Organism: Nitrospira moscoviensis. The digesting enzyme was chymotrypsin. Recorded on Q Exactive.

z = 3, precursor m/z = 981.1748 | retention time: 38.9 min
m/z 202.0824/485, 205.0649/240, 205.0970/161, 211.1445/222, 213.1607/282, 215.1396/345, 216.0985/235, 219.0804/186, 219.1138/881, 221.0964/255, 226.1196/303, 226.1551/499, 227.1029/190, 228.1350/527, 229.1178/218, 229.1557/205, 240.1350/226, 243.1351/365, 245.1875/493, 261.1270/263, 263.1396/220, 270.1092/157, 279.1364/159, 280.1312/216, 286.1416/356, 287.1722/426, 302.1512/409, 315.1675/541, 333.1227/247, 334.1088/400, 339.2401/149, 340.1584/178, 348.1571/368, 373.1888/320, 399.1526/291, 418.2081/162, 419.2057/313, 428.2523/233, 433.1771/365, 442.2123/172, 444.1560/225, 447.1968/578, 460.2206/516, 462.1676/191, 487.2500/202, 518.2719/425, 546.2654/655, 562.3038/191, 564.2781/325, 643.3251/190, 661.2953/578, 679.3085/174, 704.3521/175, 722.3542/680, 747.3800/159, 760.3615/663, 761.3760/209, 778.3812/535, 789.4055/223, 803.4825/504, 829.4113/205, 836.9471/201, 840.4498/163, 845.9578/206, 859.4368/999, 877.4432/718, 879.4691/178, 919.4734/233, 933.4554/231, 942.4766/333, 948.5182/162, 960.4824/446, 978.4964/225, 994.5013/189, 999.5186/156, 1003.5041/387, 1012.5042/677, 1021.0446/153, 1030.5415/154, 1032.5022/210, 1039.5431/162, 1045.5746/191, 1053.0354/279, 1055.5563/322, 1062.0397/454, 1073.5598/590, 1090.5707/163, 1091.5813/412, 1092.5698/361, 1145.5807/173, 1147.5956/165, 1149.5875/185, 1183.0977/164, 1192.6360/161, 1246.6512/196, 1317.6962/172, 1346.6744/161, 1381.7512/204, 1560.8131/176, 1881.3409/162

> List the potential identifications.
{"EPTHVDVVTLKDGSVIM[Oxidation]GEVIEMSGGLL": 0.99}

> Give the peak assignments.
202.0824 int. SGG, 227.1029 b2, 228.1350 int. GGL, 245.1875 y2, 286.1416 int. GEV, 315.1675 int. SGGL, 333.1227 int. MSGG, 334.1088 int. M[Oxidation]GE, 340.1584 b6 2+, 428.2523 y5-H2O, 433.1771 int. M[Oxidation]GEV, 447.1968 b4-H2O, 546.2654 b5-H2O, 564.2781 b5, 661.2953 b6-H2O, 679.3085 b6, 760.3615 b7-H2O, 778.3812 b7, 789.4055 b15 2+, 836.9471 b16-H2O 2+, 845.9578 b16 2+, 859.4368 b8-H2O, 877.4432 b8, 919.4734 b17 2+, 960.4824 b9-H2O, 978.4964 b9, 1003.5041 b19-H2O 2+, 1012.5042 b19 2+, 1053.0354 b20-H2O 2+, 1062.0397 b20 2+, 1073.5598 b10-H2O, 1091.5813 b10, 1183.0977 b22 2+, 1346.6744 y13-H2O, 1560.8131 b15-NH3

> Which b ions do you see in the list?
b2, b5, b6, b7, b8, b9, b10, b15, b16, b17, b19, b20 and b22.

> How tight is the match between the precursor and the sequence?
The error is +6.8 ppm relative to the theoretical m/z of 981.1681.